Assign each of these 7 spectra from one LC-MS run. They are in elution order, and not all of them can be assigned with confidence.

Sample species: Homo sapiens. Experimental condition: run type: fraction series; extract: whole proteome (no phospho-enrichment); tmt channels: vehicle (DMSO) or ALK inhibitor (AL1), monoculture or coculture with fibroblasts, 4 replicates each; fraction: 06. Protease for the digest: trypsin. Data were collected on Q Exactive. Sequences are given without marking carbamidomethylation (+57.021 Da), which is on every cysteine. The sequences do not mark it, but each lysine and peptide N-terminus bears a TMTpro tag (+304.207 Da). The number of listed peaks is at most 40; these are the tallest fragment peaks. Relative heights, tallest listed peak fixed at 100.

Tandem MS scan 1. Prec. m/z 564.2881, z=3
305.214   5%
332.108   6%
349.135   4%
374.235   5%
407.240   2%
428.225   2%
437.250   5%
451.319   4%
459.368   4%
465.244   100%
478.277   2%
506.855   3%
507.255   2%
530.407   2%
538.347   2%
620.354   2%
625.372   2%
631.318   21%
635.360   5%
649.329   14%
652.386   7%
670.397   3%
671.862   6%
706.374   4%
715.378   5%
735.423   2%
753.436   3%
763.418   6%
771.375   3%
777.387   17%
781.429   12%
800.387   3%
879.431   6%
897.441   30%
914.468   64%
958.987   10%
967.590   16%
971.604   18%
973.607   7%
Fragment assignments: 465.244 is b1 | 914.468 is y9 | 897.441 is y9-NH3 | 631.318 is b3-H2O | 777.387 is b4 | 649.329 is b3 | 332.108 is y3-NH3 | 671.862 is b10²⁺ | 305.214 is intact tag | 715.378 is b11²⁺ | 437.250 is a1 | 349.135 is y3 | 706.374 is b11-H2O²⁺ | 800.387 is y8-NH3
Proposed peptide: CPSQPVRAAASQD, probability 0.80; else something unlisted, probability 0.20

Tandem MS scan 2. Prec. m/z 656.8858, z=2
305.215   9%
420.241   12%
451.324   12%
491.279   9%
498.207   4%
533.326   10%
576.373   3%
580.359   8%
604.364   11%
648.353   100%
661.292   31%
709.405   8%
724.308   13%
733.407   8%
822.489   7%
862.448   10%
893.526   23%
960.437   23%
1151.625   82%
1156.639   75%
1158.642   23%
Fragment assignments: 893.526 is y6 | 420.241 is b1 | 451.324 is y1 | 604.364 is b3 | 862.448 is b6 | 305.215 is intact tag | 491.279 is b2 | 709.405 is y4 | 822.489 is y5 | 576.373 is a3
Proposed peptide: DALGNSK, probability 0.65; else something unlisted, probability 0.35

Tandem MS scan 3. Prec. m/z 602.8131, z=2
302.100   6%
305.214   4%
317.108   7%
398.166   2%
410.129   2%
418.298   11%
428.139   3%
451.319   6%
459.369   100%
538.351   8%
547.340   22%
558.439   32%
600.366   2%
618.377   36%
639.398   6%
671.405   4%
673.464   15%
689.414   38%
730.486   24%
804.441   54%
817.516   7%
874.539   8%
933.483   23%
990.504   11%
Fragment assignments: nothing assigned
Proposed peptide: no confident match

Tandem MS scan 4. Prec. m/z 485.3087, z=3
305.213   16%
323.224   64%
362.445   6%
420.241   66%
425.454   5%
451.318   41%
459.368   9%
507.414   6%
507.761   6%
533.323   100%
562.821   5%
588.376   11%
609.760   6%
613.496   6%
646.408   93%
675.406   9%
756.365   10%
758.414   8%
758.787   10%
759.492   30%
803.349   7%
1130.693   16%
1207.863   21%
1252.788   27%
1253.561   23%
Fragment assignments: nothing assigned
Proposed peptide: not identified

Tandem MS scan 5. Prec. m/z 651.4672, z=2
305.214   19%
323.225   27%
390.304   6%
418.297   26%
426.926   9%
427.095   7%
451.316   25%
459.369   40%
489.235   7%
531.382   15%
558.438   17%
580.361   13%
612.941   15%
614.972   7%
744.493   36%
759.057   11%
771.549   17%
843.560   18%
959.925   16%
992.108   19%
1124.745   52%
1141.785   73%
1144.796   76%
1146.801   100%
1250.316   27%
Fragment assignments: nothing assigned
Proposed peptide: no peptide assigned

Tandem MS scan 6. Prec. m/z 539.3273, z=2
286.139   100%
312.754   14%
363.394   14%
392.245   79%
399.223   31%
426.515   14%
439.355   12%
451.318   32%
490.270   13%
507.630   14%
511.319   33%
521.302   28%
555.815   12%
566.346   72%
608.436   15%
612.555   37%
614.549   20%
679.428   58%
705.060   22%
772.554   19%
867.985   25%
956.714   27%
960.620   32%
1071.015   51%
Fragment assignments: nothing assigned
Proposed peptide: no reliable match

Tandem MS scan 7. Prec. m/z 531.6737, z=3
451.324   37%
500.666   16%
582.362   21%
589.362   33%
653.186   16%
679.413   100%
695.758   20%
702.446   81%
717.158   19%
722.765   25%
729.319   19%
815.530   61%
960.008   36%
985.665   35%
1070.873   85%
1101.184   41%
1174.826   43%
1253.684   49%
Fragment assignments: 679.413 is y3 | 702.446 is b4 | 815.530 is b5 | 451.324 is y1 | 589.362 is b3 | 582.362 is y2
Proposed peptide: VQGLLVPMK, probability 0.99
Monoisotopic mass: 1591.9981 Da | Precursor error: +0.8 ppm | Cleavages seen: 6 of 8 | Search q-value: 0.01